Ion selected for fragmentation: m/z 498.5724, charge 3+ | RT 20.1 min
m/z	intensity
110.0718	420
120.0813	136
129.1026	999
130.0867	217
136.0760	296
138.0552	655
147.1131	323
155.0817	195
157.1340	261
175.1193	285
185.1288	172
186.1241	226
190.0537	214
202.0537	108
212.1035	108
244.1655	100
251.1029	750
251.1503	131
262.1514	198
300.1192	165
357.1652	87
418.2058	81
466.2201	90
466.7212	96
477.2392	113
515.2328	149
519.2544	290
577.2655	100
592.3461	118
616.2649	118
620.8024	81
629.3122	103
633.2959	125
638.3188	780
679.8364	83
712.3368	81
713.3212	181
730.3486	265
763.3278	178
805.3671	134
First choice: AM(ox)GTAREELQESR
Chance of being right: 90%
Mass error: +0.9 ppm; Intensity explained: 22%; Bond coverage: 4 of 12; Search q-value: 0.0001; Source protein: Lamin B2 (LMNB2, A0A671Y1Y3); Organism: Sparus aurata
Matched peaks: 638.32 = y11^2, 519.25 = y4, 175.12 = y1, 262.15 = y2, 155.08 = b2-64, 477.24 = precursor-64^3, 212.10 = b3-64, 629.31 = y11-18^2

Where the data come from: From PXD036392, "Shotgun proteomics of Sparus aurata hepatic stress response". The biological source of the sample is Sparus aurata. Experimental condition: material: liver; trial: overcrowding; time: 54 days. Proteolytic enzyme: trypsin. Run on Q Exactive.